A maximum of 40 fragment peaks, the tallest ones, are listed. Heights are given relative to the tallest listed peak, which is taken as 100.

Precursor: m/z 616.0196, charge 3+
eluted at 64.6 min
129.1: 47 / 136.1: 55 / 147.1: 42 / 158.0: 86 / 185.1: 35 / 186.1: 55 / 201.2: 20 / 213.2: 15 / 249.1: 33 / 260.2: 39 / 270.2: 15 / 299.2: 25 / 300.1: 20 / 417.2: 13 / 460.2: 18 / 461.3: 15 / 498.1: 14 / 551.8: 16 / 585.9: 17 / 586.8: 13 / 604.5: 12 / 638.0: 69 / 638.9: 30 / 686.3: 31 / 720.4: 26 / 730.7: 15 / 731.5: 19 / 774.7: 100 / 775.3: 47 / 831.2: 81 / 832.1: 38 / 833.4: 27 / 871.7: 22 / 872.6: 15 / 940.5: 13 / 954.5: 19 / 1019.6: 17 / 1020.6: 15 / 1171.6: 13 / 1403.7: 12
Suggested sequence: NALSADLRSPVYVTVLK (90%)
PTMs: none | Formula: C83H140N22O25 | Calculated mass: 1845.0360 Da | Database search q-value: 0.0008 | Residues whose order the peaks leave open: N1-A2, A5-D6, L7-V15
Explained peaks: 129.1 y1-H2O, 136.1 imm(Y), 147.1 y1, 158.0 a2, 186.1 b2, 260.2 y2, 299.2 b3, 460.2 y4 or y8++, 638.0 y11++, 730.7 y13++, 774.7 y14++, 831.2 y15++

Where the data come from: Species of origin: Xenopus laevis. Sample conditions: material: egg extract; extract: biotinylated H3.3 N-terminal tail peptide pull-down, streptavidin beads. Cleaved with trypsin. The spectra come from Orbitrap Fusion, and fragmentation was by HCD. Fragment tolerance: 0.5 m/z.